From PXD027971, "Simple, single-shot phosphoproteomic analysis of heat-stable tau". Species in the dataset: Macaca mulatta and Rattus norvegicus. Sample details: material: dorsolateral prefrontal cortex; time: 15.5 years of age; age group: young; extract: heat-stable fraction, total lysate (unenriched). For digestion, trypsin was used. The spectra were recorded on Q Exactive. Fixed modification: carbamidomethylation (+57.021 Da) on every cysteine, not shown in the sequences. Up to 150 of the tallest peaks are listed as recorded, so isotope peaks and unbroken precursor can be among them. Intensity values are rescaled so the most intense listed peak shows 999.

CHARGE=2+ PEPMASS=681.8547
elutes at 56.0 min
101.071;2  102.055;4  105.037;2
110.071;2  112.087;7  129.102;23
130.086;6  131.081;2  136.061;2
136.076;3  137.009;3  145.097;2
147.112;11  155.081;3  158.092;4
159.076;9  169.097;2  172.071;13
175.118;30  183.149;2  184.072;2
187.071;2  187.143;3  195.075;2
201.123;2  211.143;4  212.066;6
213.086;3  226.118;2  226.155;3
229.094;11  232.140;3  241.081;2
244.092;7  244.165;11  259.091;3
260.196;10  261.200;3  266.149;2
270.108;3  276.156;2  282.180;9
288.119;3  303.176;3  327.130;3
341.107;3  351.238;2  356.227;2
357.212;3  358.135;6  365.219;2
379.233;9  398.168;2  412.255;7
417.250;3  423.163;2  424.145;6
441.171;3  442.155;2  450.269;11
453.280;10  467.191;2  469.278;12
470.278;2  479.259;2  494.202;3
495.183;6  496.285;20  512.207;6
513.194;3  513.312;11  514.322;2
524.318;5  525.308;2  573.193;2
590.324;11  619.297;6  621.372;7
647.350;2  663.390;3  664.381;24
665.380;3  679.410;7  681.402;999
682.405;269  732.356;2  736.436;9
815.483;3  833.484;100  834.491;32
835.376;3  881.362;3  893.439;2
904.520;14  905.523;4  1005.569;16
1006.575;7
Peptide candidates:
#1 NGGETAPGPLGPAPK: 0.99
Mods: none
Calculated monoisotopic mass: 1361.6939 Da
Precursor error: +0.7 ppm
Share of listed intensity explained: 19%
Bond coverage: 11 of 14
Order not shown by the fragments: N1-G2, P9-L10, P12-A13
Peak assignments: 833.48 (y9+); 834.49 (y9+ 13C); 129.10 (y1-H2O+); 1005.57 (y11+); 904.52 (y10+); 172.07 (b2+); 469.28 (y5+); 229.09 (b3+); 244.17 (y2+); 147.11 (y1+); 736.44 (y8+); 159.08 (internal GE-CO); 412.26 (y4+); 244.09 (internal GGE); 679.41 (y7+); 1006.58 (y11+ 13C); 212.07 (b3-NH3+); 130.09 (y1-NH3+); 358.14 (b4+); 512.21 (b6-H2O+); 211.14 (internal PL); 905.52 (y10+ 13C); 102.06 (imm E); 341.11 (b4-NH3+); 513.19 (b6-NH3+); 288.12 (internal GET); 270.11 (internal GET-H2O); 417.25 (y9++); 226.16 (y2-H2O+); 155.08 (internal PG); 441.17 (b5-H2O+); 442.16 (b5-NH3+); 183.15 (internal PL-CO); 470.28 (y5+ 13C); 187.07 (internal GE); 169.10 (internal AP); 365.22 (internal PGPL); 266.15 (internal PAP); 226.12 (internal APG)